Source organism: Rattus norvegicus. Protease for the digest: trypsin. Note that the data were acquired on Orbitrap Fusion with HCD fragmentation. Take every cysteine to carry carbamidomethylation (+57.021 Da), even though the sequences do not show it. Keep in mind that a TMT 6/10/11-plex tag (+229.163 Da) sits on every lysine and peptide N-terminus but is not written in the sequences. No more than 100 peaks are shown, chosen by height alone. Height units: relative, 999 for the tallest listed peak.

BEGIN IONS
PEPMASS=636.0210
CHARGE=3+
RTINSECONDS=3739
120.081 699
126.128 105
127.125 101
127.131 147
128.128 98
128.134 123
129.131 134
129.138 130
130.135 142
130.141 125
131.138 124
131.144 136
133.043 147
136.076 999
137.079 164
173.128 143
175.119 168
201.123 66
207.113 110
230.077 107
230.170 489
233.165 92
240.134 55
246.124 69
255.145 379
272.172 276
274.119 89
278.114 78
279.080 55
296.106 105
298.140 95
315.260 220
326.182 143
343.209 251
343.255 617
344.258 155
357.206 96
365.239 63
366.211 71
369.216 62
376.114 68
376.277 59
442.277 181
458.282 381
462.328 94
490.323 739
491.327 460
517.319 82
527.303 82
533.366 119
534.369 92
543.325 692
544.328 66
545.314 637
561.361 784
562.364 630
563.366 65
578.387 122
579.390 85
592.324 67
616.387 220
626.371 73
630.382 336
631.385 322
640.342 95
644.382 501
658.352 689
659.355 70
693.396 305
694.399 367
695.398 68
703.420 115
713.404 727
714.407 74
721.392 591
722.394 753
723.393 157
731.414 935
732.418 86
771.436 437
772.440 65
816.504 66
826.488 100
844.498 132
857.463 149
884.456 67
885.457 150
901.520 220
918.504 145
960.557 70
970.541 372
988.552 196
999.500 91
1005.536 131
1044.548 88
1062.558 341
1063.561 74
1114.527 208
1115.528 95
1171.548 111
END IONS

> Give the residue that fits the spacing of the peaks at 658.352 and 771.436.
A residue mass of 113.084, that of leucine or isoleucine (L/I), matches the observed gap of 113.084.

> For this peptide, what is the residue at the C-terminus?
Arginine, written R.

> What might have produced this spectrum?
LDSVSIGSFLDTVAPR
ID confidence: near certain
Next best: n/a

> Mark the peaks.
731.414 b5, 713.404 b5-H2O, 120.081 imm. F, 543.325 y5, 658.352 y6, 545.314 b3, 343.255 b1, 644.382 b4, 230.170 tag ion, 771.436 y7, 458.282 b2, 255.145 y2-NH3, 970.541 b8-H2O, 1062.558 y10, 272.172 y2, 343.209 y3, 315.260 a1, 616.387 a4, 901.520 b7, 988.552 b8, 442.277 y4, 175.119 y1, 344.258 b1 isotope, 127.131 reporter ion, 918.504 y8, 173.128 internal-SI-CO, 326.182 y3-NH3, 130.135 reporter ion, 131.144 reporter ion, 129.131 reporter ion, 844.498 b6, 1005.536 y9, 129.138 reporter ion, 130.141 reporter ion, 131.138 reporter ion, 128.134 reporter ion, 703.420 a5, 126.128 reporter ion, 127.125 reporter ion, 826.488 b6-H2O, 128.128 reporter ion, 640.342 y6-H2O, 1044.548 y10-H2O, 732.418 b5 isotope, 517.319 a3, 527.303 b3-H2O, 714.407 b5-H2O isotope, 1063.561 y10 isotope, 626.371 b4-H2O, 960.557 a8, 659.355 y6 isotope, 201.123 internal-SI, 816.504 a6, 544.328 y5 isotope, 772.440 y7 isotope, 369.216 internal-TVAP

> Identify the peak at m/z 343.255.
The ion at m/z 343.255 is b1, corresponding to the first residue (L), charge 1+.

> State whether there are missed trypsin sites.
None.

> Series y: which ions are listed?
y1, y2, y3, y4, y5, y6, y7, y8, y9 and y10.